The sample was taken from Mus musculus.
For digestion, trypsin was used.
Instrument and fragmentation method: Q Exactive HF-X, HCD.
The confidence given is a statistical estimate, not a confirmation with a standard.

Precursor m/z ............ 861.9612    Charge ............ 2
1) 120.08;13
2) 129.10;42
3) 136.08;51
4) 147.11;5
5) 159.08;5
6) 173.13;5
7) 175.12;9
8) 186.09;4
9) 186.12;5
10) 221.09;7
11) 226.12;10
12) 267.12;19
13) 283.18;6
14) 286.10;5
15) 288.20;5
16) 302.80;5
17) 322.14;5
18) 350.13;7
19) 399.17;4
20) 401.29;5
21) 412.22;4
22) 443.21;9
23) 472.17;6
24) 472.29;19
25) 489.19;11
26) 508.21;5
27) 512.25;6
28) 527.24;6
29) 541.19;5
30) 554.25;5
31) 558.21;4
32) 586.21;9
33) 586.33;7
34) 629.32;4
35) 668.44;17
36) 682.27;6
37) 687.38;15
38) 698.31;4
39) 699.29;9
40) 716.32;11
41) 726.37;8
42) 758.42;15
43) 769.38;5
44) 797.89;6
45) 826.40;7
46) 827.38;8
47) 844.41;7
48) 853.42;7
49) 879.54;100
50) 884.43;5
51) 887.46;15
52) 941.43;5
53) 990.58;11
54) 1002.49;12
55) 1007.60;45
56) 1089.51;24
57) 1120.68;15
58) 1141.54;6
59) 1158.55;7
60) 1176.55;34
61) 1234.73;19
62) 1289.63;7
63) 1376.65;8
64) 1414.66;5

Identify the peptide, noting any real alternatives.
SSENANIQPNPGLILR (secure, 99%)

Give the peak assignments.
175.12 = y1 +R, 288.20 = y2 +L, 401.29 = y3 +I, 668.44 = y6 +PGL, 879.54 = y8 +PN, 1007.60 = y9 +Q, 1120.68 = y10 +I, 1234.73 = y11 +N, 489.19 = b5, 716.32 = b7 +NI, 941.43 = b9 +QP, 990.58 = y9-NH3, 286.10 = b3-H2O, 472.17 = b5-NH3, 586.21 = b6-NH3, 698.31 = b7-H2O

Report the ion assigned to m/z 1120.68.
The peak at m/z 1120.68 is the ion y10, which here means the last 10 residues (IQPNPGLILR), charge 1+.

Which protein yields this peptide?
Mediator of RNA polymerase II transcription subunit 24 (Med24, Q99K74), residues 395 to 410.

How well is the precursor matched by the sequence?
Referenced to the computed m/z of 861.9603, the error is +1.0 ppm.